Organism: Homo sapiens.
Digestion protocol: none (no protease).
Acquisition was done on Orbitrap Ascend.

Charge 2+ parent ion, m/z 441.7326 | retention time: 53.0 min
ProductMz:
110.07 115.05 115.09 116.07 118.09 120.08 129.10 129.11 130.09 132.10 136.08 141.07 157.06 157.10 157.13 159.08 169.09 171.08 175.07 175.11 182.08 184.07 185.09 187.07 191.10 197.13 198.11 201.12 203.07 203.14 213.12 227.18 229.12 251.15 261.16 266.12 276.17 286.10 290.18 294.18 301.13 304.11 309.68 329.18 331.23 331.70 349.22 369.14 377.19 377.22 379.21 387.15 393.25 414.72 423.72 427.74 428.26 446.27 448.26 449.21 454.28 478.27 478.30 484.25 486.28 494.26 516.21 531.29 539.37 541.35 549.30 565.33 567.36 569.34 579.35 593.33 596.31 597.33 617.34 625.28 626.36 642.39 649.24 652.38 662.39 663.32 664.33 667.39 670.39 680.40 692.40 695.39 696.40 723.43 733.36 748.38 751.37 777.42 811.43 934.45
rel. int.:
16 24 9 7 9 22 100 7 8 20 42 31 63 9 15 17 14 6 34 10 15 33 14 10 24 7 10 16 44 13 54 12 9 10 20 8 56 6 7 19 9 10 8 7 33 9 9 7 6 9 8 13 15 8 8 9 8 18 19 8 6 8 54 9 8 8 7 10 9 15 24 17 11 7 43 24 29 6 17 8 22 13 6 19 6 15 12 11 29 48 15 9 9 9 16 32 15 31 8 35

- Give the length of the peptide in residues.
  It has 8 residues.

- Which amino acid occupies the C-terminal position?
  Leucine or isoleucine (L/I).

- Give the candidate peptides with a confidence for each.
  1) SDTTFKAL	high, 99%

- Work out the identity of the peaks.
  120.08 (imm(F)), 132.10 (y1), 175.07 (a2), 203.07 (b2), 203.14 (y2), 286.10 (b3-H2O), 290.18 (y5(2+)), 304.11 (b3), 331.23 (y3), 331.70 (y6-H2O(2+)), 377.22 (internal-TFK), 387.15 (b4-H2O), 448.26 (internal-TFKA), 478.27 (internal-TTFK), 478.30 (y4), 579.35 (y5), 662.39 (y6-H2O), 680.40 (y6), 733.36 (b7-H2O), 751.37 (b7), 777.42 (y7-H2O)

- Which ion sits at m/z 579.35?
  m/z 579.35 represents y5, namely the last 5 residues (TFKAL), charge 1+.

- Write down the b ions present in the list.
  b2, b3 and b7.

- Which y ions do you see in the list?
  y1, y2, y3, y4, y5 and y6.

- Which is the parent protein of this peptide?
  F-actin-capping protein subunit alpha-1 (CAPZA1, P52907), residues 251 to 258; the same sequence is also encoded elsewhere (other genes: 1).